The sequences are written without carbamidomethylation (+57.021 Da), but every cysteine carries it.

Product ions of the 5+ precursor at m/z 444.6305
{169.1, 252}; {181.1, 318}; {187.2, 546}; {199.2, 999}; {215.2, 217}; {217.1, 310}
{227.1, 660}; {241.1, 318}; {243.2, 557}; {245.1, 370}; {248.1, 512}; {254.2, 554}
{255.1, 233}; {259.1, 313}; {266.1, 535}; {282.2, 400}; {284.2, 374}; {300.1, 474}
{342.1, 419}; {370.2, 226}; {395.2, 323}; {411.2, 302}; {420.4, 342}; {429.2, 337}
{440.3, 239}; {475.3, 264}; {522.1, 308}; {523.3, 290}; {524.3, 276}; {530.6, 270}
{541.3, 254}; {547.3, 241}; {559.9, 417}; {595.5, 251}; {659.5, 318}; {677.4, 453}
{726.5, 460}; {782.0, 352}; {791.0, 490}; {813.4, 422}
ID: EGLELPEDEEEK[Label:13C(6)15N(2)]K[Label:13C(6)15N(2)]K[Label:13C(6)15N(2)]QEEK[Label:13C(6)15N(2)]
Confidence in the match: 0.99
Modified residues: a heavy SILAC label on K12, a heavy SILAC label on K13, a heavy SILAC label on K14 and a heavy SILAC label on K18
Intensity explained: 36%
Measured neutral mass: 2218.116 Da
Stretches of unproven order: E1-G2, L5-P6, D8-E11, Q15-E16, E17-K18
Ions assigned:
- b2-H2O, 169.1
- b2, 187.2
- b4++, 215.2
- b3-H2O, 282.2
- y2, 284.2
- b3, 300.1
- b4-H2O, 411.2
- b4, 429.2
- y7++, 475.3
- y4, 541.3
- y9-H2O++, 595.5
- y5, 677.4
- y11++, 726.5
- y12++, 791.0
- y6, 813.4

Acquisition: Taxon: Homo sapiens. Spectra from Orbitrap Fusion. MS2 resolution: low (0.5 m/z tolerance).